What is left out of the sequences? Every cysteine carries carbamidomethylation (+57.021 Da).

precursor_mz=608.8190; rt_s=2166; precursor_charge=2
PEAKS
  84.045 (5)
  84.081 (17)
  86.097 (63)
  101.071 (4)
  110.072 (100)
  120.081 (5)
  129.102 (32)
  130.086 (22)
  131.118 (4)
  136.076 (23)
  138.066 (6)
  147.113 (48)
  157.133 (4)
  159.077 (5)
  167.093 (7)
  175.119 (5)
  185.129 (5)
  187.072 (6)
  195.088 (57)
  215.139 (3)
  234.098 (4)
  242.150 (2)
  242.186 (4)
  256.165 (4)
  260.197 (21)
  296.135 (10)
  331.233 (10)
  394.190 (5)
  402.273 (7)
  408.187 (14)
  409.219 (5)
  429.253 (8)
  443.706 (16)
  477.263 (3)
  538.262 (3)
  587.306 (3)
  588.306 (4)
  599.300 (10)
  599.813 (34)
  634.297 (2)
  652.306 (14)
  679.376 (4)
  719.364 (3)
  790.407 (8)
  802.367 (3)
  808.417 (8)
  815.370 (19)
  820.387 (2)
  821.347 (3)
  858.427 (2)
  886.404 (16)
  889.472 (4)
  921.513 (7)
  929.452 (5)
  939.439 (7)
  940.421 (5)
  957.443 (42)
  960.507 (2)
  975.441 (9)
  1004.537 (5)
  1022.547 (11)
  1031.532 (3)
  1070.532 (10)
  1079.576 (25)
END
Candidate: HGTIENYAAIK (99%)
Share of listed intensity explained: 88%; Bonds covered: 10 of 10; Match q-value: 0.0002; Stretches of unproven order: none
Matched peaks: y1 at 147.113, y2 at 260.197, y3 at 331.233, y4 at 402.273, y6 at 679.376, y7 at 808.417, y8 at 921.513, y9 at 1022.547, y10 at 1079.576, b2 at 195.088, b3 at 296.135, b4 at 409.219, b5 at 538.262, b6 at 652.306, b7 at 815.370, b7++ at 408.187, b8 at 886.404, b8++ at 443.706, b9 at 957.443, b10 at 1070.532, y1-H2O at 129.102, y1-NH3 at 130.086, y2-H2O at 242.186, y7-H2O at 790.407, y9-H2O at 1004.537, b6-H2O at 634.297, b9-H2O at 939.439, b9-NH3 at 940.421, a2 at 167.093, a9 at 929.452, p-H2O++ at 599.813, internal AI-CO at 157.133, internal GT at 159.077, internal AI at 185.129, internal TI at 215.139, internal AAI at 256.165, E-H2O immonium at 84.045, K-NH3 immonium at 84.081, L/I immonium at 86.097, H immonium at 110.072, Y immonium at 136.076

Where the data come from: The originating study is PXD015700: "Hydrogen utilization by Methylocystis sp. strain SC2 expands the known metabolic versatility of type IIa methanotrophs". Sample source (organism): Methylocystis hydrogenophila. Sample conditions: strain: SC2; material: cells. The proteins were cleaved with trypsin. Data were collected on Q Exactive.